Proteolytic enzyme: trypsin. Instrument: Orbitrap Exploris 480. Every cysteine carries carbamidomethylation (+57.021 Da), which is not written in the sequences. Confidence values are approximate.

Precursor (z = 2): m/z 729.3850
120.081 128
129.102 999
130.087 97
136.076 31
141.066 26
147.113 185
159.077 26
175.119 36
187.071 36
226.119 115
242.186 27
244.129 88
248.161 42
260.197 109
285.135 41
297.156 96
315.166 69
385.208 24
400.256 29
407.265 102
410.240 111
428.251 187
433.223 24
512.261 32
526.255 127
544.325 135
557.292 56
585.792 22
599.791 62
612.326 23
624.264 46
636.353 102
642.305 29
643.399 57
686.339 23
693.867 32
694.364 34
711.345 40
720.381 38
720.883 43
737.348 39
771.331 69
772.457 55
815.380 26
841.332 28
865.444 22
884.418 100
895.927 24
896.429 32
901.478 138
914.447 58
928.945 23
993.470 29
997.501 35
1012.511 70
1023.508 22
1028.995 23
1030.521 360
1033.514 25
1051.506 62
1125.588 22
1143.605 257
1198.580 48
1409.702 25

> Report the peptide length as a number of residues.
Its length is 12 residues.

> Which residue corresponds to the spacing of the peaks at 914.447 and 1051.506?
The difference is 137.059, which corresponds to histidine (H), residue mass 137.059.

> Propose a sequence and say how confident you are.
1. ADKLEEEVHFLK (very high)

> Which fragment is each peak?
{"120.08": "immonium F", "129.10": "y1-H2O", "130.09": "y1-NH3", "147.11": "y1", "159.08": "a2", "187.07": "b2", "242.19": "y2-H2O", "244.13": "int. DK", "260.20": "y2", "285.14": "int. HF", "297.16": "b3-H2O", "315.17": "b3", "400.26": "a4", "407.27": "y3", "410.24": "b4-H2O", "428.25": "b4", "526.26": "b9++", "544.33": "y4", "557.29": "b5", "599.79": "b10++", "636.35": "y10++", "643.40": "y5", "686.34": "b6", "693.87": "y11++", "694.36": "y11++ 13C", "720.38": "precursor-H2O++", "720.88": "precursor-H2O++ 13C", "815.38": "b7", "896.43": "b8-H2O", "901.48": "y7", "914.45": "b8", "1012.51": "y8-H2O", "1023.51": "a9", "1030.52": "y8", "1051.51": "b9", "1125.59": "y9-H2O", "1143.61": "y9", "1198.58": "b10"}

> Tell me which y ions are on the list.
y1, y2, y3, y4, y5, y7, y8, y9, y10 and y11.